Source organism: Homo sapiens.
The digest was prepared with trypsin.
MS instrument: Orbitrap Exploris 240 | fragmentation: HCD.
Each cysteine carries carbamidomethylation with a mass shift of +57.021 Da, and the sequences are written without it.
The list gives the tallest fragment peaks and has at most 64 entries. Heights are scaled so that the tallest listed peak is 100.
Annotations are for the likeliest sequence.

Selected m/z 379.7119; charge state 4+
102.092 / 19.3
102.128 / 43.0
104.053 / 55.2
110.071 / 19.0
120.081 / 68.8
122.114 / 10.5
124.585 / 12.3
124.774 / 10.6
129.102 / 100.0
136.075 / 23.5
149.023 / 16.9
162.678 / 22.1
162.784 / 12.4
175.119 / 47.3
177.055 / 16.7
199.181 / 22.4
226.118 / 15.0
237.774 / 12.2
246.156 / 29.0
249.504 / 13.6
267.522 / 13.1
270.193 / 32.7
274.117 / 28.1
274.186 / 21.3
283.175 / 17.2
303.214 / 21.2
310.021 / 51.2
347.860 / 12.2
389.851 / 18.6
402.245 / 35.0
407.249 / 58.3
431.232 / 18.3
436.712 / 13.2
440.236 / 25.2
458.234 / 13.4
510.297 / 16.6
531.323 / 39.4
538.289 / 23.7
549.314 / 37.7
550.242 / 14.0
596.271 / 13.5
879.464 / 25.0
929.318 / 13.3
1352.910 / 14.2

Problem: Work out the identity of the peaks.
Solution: 175.119 y1 +R; 274.186 y2 +V; 402.245 y3 +Q; 549.314 y4 +F; 879.464 y7 +SDK; 440.236 y7^2; 270.193 b2 +LR; 407.249 b3 +H; 538.289 b4 +M; 431.232 y7-18^2; 510.297 a4; 104.053 immonium M; 110.071 immonium H; 120.081 immonium F

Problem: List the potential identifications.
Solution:
* LRHMVSDKFQVR (99%)

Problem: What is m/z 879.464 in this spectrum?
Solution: The identity of the m/z 879.464 peak is y7: the last 7 residues (SDKFQVR), charge 1+.

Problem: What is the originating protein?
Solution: DNA-directed RNA polymerase I subunit RPA2 (POLR1B, Q9H9Y6), residues 1002 to 1013.

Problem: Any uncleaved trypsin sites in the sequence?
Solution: 2, namely after R2 and K8.